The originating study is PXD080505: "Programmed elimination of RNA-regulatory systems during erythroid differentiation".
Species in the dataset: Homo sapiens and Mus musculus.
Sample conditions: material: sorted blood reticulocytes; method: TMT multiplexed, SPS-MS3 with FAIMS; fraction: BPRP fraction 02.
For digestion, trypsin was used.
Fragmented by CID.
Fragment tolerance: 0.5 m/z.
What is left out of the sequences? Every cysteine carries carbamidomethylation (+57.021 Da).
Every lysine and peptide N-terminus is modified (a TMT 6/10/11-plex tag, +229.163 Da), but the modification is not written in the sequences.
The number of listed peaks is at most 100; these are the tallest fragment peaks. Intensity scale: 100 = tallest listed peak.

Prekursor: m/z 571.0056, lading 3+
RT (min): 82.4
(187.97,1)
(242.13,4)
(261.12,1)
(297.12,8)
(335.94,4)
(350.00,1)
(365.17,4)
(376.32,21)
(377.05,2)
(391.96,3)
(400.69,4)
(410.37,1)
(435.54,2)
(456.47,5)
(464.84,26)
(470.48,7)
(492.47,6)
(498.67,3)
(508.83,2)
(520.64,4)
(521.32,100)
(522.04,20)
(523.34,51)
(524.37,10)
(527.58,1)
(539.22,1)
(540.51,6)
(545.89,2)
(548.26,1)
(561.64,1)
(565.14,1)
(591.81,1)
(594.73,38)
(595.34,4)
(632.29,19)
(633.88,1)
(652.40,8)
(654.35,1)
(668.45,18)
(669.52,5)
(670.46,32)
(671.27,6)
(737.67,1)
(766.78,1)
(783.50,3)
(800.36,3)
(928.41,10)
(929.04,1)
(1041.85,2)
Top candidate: SALMPAQLFFK
Posterior probability: 0.99
Monoisotopic mass: 1709.9944 Da
Precursor mass error: +0.3 ppm
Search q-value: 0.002
Annotation: y3(2+) (335.94); b5(2+) (365.17); y1 (376.32); b6(2+) (400.69); b7(2+) (464.84); b8(2+) (521.32); y2 (523.34); y2 M+1 (524.37); y7(2+) (540.51); b9(2+) (594.73); b4 (632.29); y3-18 (652.40); b10(2+) (668.45); y3 (670.46); y3 M+1 (671.27); y4 (783.50); b6 (800.36); b7 (928.41)